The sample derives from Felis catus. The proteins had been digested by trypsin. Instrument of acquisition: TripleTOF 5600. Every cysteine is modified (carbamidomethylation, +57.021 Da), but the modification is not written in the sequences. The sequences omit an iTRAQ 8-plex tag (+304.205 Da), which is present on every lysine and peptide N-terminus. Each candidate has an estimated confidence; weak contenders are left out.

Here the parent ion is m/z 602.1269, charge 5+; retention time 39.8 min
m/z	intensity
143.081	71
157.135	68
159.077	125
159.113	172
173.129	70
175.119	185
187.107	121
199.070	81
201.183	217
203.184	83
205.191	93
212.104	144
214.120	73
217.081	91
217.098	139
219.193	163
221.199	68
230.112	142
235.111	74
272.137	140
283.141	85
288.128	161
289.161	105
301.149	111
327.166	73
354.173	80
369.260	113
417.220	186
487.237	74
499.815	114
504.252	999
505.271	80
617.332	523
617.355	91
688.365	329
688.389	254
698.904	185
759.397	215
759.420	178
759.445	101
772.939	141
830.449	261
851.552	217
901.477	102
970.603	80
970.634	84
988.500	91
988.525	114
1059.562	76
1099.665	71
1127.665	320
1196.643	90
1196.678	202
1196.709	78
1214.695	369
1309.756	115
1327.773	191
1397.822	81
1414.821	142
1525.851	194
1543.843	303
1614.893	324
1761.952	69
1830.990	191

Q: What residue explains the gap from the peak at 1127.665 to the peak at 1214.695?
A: The two peaks differ by 87.030; this matches serine (S), residue mass 87.032.

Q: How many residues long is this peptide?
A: 23 residues.

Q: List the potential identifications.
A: {"KNFESLSEAFSVASAAAALSQNR": 0.99}

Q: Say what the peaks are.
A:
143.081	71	internal-AA
157.135	68	n/a
159.077	125	internal-AS
159.113	172	internal-SV-CO
173.129	70	n/a
175.119	185	y1+
187.107	121	internal-SV
199.070	81	internal-ES-H2O
201.183	217	n/a
203.184	83	n/a
205.191	93	n/a
212.104	144	internal-ASA-H2O
214.120	73	internal-AAA
217.081	91	internal-ES
217.098	139	n/a
219.193	163	n/a
221.199	68	n/a
230.112	142	internal-ASA
235.111	74	n/a
272.137	140	y2-NH3+
283.141	85	n/a
288.128	161	n/a
289.161	105	y2+
301.149	111	internal-ASAA
327.166	73	n/a
354.173	80	n/a
369.260	113	b1++
417.220	186	y3+
487.237	74	n/a
499.815	114	b3++
504.252	999	y4+
505.271	80	n/a
617.332	523	y5+
617.355	91	n/a
688.365	329	y6+
688.389	254	n/a
698.904	185	b7-H2O++
759.397	215	n/a
759.420	178	y7+
759.445	101	n/a
772.939	141	n/a
830.449	261	y8+
851.552	217	b2+
901.477	102	y9+
970.603	80	n/a
970.634	84	a3+
988.500	91	n/a
988.525	114	y10+
1059.562	76	y11+
1099.665	71	a4+
1127.665	320	b4+
1196.643	90	n/a
1196.678	202	b5-H2O+
1196.709	78	n/a
1214.695	369	b5+
1309.756	115	b6-H2O+
1327.773	191	b6+
1397.822	81	n/a
1414.821	142	b7+
1525.851	194	b8-H2O+
1543.843	303	b8+
1614.893	324	b9+
1761.952	69	b10+
1830.990	191	b11-H2O+

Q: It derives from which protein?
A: Dolichyl-diphosphooligosaccharide--protein glycosyltransferase subunit 2 (RPN2, A0ABI8AH34), residues 286 to 308.

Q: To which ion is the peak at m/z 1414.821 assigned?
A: Peak at m/z 1414.821, assigned b7+: the first 7 residues (KNFESLS), charge 1+.

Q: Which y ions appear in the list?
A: y1, y2, y3, y4, y5, y6, y7, y8, y9, y10 and y11.